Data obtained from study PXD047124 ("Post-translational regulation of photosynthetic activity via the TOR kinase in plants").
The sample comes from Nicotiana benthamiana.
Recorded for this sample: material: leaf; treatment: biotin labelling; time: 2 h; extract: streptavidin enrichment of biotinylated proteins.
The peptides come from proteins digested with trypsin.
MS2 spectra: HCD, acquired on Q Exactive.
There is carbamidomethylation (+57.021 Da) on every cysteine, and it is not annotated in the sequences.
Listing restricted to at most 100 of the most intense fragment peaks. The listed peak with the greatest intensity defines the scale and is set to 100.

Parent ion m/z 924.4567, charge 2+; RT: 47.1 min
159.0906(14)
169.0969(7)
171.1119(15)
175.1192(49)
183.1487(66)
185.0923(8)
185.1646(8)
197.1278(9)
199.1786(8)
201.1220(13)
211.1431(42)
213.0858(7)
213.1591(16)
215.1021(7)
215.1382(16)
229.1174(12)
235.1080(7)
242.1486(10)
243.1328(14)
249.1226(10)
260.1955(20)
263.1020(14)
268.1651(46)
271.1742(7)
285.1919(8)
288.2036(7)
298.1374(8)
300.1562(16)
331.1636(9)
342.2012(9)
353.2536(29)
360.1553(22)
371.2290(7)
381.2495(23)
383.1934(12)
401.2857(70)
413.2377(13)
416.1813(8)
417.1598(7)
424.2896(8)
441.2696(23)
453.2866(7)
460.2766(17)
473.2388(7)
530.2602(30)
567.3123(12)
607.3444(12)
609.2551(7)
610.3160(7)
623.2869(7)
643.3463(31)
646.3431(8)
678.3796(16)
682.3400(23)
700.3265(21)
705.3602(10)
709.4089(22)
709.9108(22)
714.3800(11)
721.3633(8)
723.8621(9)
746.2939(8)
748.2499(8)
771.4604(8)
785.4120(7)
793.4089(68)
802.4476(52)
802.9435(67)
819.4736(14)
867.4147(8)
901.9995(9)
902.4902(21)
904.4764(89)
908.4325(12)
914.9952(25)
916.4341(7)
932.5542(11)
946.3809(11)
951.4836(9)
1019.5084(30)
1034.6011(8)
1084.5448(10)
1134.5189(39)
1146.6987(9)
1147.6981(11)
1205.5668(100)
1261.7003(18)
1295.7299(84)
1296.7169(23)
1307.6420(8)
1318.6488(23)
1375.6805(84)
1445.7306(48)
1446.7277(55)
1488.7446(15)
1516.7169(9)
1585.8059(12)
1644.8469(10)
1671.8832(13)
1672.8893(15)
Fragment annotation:
  260.1955 y2
  460.2766 y4
  607.3444 y5
  678.3796 y6
  904.4764 y8
  1019.5084 y9
  1134.5189 y10
  1205.5668 y11
  1318.6488 y12
  1375.6805 y13
  1488.7446 y14
  1585.8059 y15
  793.4089 y15++
  263.1020 b2
  360.1553 b3
  473.2388 b4
  530.2602 b5
  643.3463 b6
  714.3800 b7
  371.2290 y3-H2O
  235.1080 a2
  242.1486 int(GLA)
  268.1651 int(PLG)
  298.1374 int(PEA)
  300.1562 int(LAD)
  381.2495 int(PLGL)
  383.1934 int(DPLG)
  567.3123 int(PLGLAD)
Likeliest peptide: FDPLGLADDPEAFAELK - near certain, 99%
Mods: none; Monoisotopic mass: 1846.8989 Da; Backbone bonds with an ion: 12 of 16; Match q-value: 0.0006; Observed mass: 1846.899 Da; Stretches of unproven order: F1-D2, P10-E11, A14-E15, L16-K17